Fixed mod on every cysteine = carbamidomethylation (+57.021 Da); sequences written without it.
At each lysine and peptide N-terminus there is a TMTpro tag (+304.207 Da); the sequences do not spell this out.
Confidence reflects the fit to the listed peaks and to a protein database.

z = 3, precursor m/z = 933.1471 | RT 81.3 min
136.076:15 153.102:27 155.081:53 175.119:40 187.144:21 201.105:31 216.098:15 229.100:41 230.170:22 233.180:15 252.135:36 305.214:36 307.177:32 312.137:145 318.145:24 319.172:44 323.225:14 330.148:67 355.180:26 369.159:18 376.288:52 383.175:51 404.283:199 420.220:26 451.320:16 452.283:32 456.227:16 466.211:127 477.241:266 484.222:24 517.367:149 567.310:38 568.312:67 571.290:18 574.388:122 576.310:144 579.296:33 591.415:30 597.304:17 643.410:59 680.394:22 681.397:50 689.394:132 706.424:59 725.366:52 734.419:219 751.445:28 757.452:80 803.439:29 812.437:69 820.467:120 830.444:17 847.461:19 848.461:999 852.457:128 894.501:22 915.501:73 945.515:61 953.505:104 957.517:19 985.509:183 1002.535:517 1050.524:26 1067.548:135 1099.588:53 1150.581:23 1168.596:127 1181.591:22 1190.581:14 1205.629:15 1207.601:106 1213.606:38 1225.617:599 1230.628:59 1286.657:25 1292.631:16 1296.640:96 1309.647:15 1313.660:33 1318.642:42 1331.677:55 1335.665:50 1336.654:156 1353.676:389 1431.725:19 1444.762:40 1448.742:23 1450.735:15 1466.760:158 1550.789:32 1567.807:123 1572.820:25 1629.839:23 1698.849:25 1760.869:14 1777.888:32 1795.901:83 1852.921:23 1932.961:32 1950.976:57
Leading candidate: VLGCNPGPMTLQGTNTYLVGTGSR - 99%
Calculated monoisotopic mass: 2796.4223 Da | Precursor mass error: -1.0 ppm | Matched intensity: 83% | Bonds covered: 22 of 23 | Stretches of unproven order: G22-S23
Ions assigned:
m/z 848.46: b5
m/z 1225.62: y12
m/z 1002.54: b7
m/z 1353.68: y13
m/z 477.24: y5
m/z 734.42: b4
m/z 404.28: b1
m/z 985.51: b7-NH3
m/z 1466.76: y14
m/z 1336.65: y13-NH3
m/z 517.37: b2
m/z 312.14: PMT-H2O internal
m/z 576.31: y6
m/z 1067.55: y10
m/z 689.39: y7
m/z 852.46: y8
m/z 1168.60: y11
m/z 1567.81: y15
m/z 574.39: b3
m/z 820.47: a5
m/z 1207.60: y12-H2O
m/z 953.51: y9
m/z 1795.90: y17
m/z 330.15: PMT internal
m/z 945.52: b6
m/z 1230.63: b9
m/z 706.42: a4
m/z 1331.68: b10
m/z 1099.59: b8
m/z 155.08: PG internal
m/z 376.29: a1
m/z 725.37: y14-NH3++
m/z 383.18: PGPM internal
m/z 1335.67: y13-H2O
m/z 319.17: y3
m/z 229.10: PM internal
m/z 1444.76: b11
m/z 175.12: y1
m/z 1213.61: b9-NH3
m/z 252.14: PGP internal
m/z 305.21: whole tag
m/z 1313.66: b10-H2O
m/z 1550.79: y15-NH3
m/z 1932.96: y19-NH3
m/z 1777.89: y17-H2O
m/z 201.11: PM-CO internal
m/z 420.22: y4
m/z 1050.52: y10-NH3
m/z 1572.82: b12
m/z 1698.85: y16
m/z 484.22: PGPMT internal
m/z 1629.84: b13
m/z 1852.92: y18
m/z 1150.58: y11-H2O
m/z 1448.74: y14-H2O
m/z 571.29: PMTLQ internal
m/z 830.44: b5-H2O
m/z 597.30: PGPMTL internal
m/z 216.10: TN internal
m/z 136.08: immonium Y

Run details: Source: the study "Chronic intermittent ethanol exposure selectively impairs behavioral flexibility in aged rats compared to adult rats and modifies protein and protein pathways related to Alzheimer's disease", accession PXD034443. Origin (species): Rattus norvegicus. Experimental condition: material: hippocampus; time: aged (70 weeks old at start); tmt mix: ethanol gavage and water gavage rats; fraction: 14. Proteins were cut into peptides with trypsin. The measurements were made on Q Exactive HF.